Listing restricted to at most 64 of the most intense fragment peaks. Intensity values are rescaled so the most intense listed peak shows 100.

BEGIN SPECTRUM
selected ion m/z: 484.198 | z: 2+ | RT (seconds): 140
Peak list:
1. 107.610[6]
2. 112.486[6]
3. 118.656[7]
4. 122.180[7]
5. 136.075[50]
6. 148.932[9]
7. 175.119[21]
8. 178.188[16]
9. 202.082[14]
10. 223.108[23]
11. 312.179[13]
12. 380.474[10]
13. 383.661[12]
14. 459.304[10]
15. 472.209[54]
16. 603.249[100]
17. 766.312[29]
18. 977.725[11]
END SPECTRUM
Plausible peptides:
1. GGSYMC(cam)HR: 0.99
PTMs: carbamidomethylation on C6 | Formula: C38H58N14O12S2 | Monoisotopic mass: 966.3800 Da | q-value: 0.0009 | Precursor neutral mass: 966.381 Da | Order not fixed by the main ion series: G1-S3
Fragment annotation: 136.075: immonium Y, 175.119: y1, 202.082: b3, 312.179: y2, 383.661: y5^2, 472.209: y3, 603.249: y4, 766.312: y5

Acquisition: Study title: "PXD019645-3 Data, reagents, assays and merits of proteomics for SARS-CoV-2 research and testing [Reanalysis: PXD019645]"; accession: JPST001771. The sample: material: cells. Proteins were proteolysed with trypsin. For these measurements the instrument was Orbitrap Fusion Lumos.